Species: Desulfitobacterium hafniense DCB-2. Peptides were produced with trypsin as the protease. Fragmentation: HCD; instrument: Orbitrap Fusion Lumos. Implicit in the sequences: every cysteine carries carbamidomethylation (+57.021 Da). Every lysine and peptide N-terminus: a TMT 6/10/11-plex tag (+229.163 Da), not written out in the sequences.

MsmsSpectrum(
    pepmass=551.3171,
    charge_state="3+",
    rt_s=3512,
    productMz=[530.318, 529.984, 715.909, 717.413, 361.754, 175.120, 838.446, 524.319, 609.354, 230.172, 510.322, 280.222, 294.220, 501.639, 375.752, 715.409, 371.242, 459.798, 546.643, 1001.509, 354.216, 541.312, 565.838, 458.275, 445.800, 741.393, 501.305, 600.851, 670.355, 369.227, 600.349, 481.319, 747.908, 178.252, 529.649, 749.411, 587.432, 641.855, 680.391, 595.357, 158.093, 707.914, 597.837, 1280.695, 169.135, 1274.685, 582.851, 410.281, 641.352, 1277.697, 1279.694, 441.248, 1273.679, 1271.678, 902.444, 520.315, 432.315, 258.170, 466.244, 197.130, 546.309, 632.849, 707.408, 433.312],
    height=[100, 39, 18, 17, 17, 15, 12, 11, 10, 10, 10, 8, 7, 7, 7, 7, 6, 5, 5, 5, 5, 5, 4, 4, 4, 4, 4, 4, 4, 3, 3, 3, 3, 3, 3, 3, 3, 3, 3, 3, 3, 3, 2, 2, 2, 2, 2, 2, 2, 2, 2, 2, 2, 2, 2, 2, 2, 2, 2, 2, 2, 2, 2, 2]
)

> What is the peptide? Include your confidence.
KYPAEM[+15.9949]SPVR
ID confidence: very high
Other contenders: none found

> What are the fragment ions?
parent-CH4SO^3 (529.984); y1 (175.120); y8-CH4SO (838.446); b5^2 (524.319); whole tag (230.172); b1^2 (294.220); b2^2 (375.752); y3 (371.242); b4^2 (459.798); y9-CH4SO (1001.509); y3-NH3 (354.216); y5-CH4SO (541.312); y4 (458.275); y7-CH4SO (741.393); y6-CH4SO (670.355); b1 (587.432); b7^2+i (641.855); y1-NH3 (158.093); b6^2 (597.837); b7^2 (641.352); y4-NH3 (441.248); y8 (902.444)

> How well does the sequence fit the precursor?
Computed m/z 551.3129, giving +7.6 ppm error.

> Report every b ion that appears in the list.
b1, b2, b4, b5, b6 and b7.